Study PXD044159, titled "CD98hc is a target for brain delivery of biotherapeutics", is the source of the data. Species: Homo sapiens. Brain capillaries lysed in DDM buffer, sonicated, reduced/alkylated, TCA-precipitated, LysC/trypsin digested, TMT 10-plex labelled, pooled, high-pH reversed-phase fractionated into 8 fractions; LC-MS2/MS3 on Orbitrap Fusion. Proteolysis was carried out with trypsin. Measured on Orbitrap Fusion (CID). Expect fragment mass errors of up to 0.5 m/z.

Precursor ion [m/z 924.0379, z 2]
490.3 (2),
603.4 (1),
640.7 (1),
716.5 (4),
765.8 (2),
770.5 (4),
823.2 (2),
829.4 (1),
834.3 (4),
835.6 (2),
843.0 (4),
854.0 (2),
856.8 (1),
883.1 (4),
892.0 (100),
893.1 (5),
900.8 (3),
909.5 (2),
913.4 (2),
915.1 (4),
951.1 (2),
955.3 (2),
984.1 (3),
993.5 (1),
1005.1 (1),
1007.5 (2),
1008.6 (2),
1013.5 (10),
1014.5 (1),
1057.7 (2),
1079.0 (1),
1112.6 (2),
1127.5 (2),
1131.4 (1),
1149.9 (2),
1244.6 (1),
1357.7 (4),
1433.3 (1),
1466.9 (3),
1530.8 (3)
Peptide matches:
* [TMT6plex]-SPSSM[Oxidation]VPSILINK[TMT6plex]	very high
Precursor mass error: -1.5 ppm
Bonds covered: 6 of 12
Protein match: Glutathione hydrolase 5 proenzyme (GGT5, P36269)
Location: 467-479
Precursor neutral mass: 1846.061 Da
Peaks accounted for:
490.3 (2) = none,
603.4 (1) = none,
640.7 (1) = none,
716.5 (4) = y4,
765.8 (2) = none,
770.5 (4) = none,
823.2 (2) = none,
829.4 (1) = none,
834.3 (4) = b6,
835.6 (2) = none,
843.0 (4) = none,
854.0 (2) = none,
856.8 (1) = none,
883.1 (4) = none,
892.0 (100) = none,
893.1 (5) = none,
900.8 (3) = none,
909.5 (2) = none,
913.4 (2) = b7-H2O,
915.1 (4) = prec-H2O^2,
951.1 (2) = none,
955.3 (2) = none,
984.1 (3) = none,
993.5 (1) = none,
1005.1 (1) = none,
1007.5 (2) = none,
1008.6 (2) = none,
1013.5 (10) = y7,
1014.5 (1) = y7 13C,
1057.7 (2) = none,
1079.0 (1) = none,
1112.6 (2) = y8,
1127.5 (2) = none,
1131.4 (1) = none,
1149.9 (2) = none,
1244.6 (1) = b10,
1357.7 (4) = b11,
1433.3 (1) = none,
1466.9 (3) = none,
1530.8 (3) = y12